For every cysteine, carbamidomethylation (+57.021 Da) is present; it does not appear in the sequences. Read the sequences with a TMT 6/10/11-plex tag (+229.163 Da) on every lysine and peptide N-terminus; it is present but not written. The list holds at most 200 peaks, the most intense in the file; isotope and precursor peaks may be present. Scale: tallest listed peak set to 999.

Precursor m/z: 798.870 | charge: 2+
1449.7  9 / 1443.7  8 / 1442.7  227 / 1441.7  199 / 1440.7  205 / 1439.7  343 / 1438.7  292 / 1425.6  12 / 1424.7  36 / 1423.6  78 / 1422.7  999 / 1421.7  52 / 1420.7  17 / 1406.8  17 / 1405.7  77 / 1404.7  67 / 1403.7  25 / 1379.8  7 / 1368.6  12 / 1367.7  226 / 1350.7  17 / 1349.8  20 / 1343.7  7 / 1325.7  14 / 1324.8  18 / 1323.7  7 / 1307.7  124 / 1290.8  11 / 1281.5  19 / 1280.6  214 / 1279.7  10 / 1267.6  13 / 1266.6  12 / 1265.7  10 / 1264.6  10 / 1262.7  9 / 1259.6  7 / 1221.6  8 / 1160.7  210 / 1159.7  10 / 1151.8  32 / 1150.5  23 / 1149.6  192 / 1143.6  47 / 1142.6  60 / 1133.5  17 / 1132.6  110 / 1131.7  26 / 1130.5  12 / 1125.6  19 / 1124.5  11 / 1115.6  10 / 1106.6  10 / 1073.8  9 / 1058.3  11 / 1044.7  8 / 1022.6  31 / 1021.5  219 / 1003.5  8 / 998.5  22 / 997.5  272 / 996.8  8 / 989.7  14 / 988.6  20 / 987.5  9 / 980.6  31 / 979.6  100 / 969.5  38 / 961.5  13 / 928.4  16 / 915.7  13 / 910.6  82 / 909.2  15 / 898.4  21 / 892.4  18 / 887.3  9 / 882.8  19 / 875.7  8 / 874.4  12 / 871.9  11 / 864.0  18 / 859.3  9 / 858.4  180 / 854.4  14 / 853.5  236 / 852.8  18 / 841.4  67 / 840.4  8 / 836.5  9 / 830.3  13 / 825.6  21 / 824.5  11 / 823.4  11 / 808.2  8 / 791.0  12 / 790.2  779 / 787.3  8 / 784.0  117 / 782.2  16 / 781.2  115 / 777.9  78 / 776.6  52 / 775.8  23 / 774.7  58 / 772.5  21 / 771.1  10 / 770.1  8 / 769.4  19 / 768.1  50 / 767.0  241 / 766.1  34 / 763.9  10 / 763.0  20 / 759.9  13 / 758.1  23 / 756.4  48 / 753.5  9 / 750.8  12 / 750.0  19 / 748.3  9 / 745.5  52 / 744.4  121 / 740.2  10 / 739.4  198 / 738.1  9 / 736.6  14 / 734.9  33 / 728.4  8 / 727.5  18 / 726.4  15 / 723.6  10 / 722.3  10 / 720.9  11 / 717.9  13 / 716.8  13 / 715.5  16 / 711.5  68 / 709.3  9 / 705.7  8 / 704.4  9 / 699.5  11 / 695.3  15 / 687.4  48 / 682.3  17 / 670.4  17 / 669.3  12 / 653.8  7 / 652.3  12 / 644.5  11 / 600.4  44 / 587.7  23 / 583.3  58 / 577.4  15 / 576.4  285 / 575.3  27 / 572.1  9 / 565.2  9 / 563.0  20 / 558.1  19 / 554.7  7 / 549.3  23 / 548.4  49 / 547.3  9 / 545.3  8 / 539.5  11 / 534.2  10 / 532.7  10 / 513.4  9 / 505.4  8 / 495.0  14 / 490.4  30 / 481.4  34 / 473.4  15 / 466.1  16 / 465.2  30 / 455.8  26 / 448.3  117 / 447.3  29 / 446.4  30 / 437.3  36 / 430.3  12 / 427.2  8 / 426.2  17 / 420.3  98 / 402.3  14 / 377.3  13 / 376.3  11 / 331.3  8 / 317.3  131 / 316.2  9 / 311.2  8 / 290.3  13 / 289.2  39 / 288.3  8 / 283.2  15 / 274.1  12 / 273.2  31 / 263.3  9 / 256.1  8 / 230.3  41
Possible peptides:
1. SMQYNGSYFDR [high, 99%]
Mods: only the fixed ones; Elemental formula: C67[13C]4H102N17[15N]O22S; Share of listed intensity explained: 56%; Protein match: DNA fragmentation factor subunit beta (DFFB, O76075); Measured neutral mass: 1595.725 Da
Fragment annotation: 273.2: y2-NH3, 289.2: a1, 317.3: b1, 420.3: a2 or y3-NH3, 437.3: y3, 448.3: b2, 548.4: a3, 575.3: y9 2+, 576.4: b3, 577.4: b3 M+1, 583.3: y4-NH3, 600.4: y4, 687.4: y5, 711.5: a4, 739.4: b4, 744.4: y6, 745.5: y6 M+1, 790.2: precursor-H2O 2+, 841.4: y7-NH3, 853.5: b5, 854.4: b5 M+1, 858.4: y7, 859.3: y7 M+1, 910.6: b6, 969.5: a7, 979.6: b7-H2O, 997.5: b7, 998.5: b7 M+1, 1021.5: y8, 1022.6: y8 M+1, 1132.6: y9-NH3 or a8, 1142.6: b8-H2O, 1149.6: y9, 1150.5: y9 M+1, 1160.7: b8, 1280.6: y10, 1281.5: y10 M+1, 1307.7: b9, 1404.7: b10-H2O, 1405.7: b10-NH3, 1406.8: b10-NH3 M+1, 1422.7: b10, 1423.6: b10 M+1

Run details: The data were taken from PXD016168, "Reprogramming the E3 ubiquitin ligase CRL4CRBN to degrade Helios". The sample was prepared from Homo sapiens. Urea lysis, reduction/alkylation, methanol/chloroform precipitation, LysC/trypsin digestion, TMT 11-plex labelling, high-pH reversed-phase fractionation into 24 pooled fractions; nanoLC 190 min gradient on Orbitrap Fusion Lumos. Sample conditions: run type: fraction series; strain: Jurkat; material: cells; health: T-cell acute lymphoblastic leukemia cell line; time: 4 hours; tmt channels: vehicle (DMSO) x3, ALV1 1 µM, ALV2 1 µM; fraction: 20. Enzyme used for proteolysis: trypsin. Setup: Orbitrap Fusion Lumos, CID. Fragment m/z values are accurate only to about 0.5.